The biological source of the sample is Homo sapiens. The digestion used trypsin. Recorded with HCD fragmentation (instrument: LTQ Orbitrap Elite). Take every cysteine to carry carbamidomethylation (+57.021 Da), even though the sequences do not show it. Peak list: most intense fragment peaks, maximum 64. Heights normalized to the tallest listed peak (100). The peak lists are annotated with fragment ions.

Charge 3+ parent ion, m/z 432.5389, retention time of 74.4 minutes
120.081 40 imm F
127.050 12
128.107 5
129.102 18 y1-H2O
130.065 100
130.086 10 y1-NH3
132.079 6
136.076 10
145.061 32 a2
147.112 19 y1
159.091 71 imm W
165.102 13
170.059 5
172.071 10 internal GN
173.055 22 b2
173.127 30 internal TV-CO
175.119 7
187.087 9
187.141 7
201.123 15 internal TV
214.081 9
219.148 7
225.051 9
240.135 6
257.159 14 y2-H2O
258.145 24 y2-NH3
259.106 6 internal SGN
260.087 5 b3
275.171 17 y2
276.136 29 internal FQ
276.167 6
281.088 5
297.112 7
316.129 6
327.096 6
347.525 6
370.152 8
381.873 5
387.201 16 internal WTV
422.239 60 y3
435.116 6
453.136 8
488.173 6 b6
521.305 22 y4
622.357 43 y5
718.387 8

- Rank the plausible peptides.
  - DGSGNGWTVFQK, 0.99